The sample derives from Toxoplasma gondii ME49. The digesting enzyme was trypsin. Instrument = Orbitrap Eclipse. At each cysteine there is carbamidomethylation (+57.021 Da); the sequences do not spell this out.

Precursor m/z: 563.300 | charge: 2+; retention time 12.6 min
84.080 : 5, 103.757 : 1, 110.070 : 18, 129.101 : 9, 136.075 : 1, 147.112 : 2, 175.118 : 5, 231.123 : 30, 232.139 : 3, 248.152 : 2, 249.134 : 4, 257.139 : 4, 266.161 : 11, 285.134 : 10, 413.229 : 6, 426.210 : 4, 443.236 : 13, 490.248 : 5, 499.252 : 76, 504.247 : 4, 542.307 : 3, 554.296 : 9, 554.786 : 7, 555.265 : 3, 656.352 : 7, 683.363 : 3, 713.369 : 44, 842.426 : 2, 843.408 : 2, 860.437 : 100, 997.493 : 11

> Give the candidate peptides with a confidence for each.
* KHFGNVPNGR (confident, 99%)

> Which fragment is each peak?
immonium K-NH3 = 84.080 | immonium H = 110.070 | y(1) = 175.118 | y(2) = 232.139 | b(2)-H2O = 248.152 | b(2)-NH3 = 249.134 | int(HF-CO) = 257.139 | b(2) = 266.161 | int(HF) = 285.134 | b(3) = 413.229 | y(4)-NH3 = 426.210 | y(4) = 443.236 | y(9)^2 = 499.252 | y(5) = 542.307 | parent-H2O^2 = 554.296 | parent-NH3^2 = 554.786 | y(6) = 656.352 | b(6) = 683.363 | y(7) = 713.369 | y(8)-NH3 = 843.408 | y(8) = 860.437 | y(9) = 997.493

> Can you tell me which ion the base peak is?
The peak at m/z 860.437 is y(8): the last 8 residues (FGNVPNGR), charge 1+.

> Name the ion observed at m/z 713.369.
The ion observed at m/z 713.369 is y(7). It represents the last 7 residues (GNVPNGR), charge 1+.

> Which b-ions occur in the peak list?
b2, b3 and b6.